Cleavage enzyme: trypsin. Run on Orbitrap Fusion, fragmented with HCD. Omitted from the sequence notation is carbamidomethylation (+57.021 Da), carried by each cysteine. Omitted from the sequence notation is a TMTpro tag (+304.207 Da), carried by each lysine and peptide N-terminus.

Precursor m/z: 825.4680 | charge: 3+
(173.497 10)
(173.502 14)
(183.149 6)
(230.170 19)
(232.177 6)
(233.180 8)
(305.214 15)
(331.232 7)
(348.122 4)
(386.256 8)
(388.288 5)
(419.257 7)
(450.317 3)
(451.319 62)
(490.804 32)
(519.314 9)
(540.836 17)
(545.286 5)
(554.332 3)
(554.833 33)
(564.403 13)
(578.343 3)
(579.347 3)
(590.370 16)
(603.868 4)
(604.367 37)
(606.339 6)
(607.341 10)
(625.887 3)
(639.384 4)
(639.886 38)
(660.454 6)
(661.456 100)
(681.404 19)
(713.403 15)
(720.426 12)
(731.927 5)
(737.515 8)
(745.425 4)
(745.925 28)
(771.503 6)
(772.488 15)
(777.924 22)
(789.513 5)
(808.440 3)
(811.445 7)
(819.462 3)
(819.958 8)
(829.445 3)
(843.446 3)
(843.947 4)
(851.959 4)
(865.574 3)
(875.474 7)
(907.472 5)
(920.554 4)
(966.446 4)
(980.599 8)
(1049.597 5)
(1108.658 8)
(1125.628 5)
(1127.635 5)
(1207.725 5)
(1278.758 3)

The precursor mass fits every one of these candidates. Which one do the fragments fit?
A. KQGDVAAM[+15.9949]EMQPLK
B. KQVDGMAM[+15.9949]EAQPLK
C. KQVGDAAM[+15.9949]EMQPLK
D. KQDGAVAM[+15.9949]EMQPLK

D, that is, KQDGAVAM[+15.9949]EMQPLK.

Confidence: confident, 99%
Peak labels: whole tag (305.214), y3++ (331.232), internal-AM[+15.9949]E (348.122), y1 (451.319), b3++ (490.804), b4++ (519.314), b5++ (554.833), y2 (564.403), b6++ (604.367), b7++ (639.886), y3 (661.456), b8++ (713.403), b1 (737.515), y4-H2O (771.503), y4-NH3 (772.488), b9++ (777.924), y4 (789.513), p-H2O+++ (819.462), b10++ (843.446), b10++ iso1 (843.947), b2 (865.574), b11++ (907.472), y5 (920.554), b3 (980.599), y6 (1049.597), b5 (1108.658), b6 (1207.725), b7 (1278.758)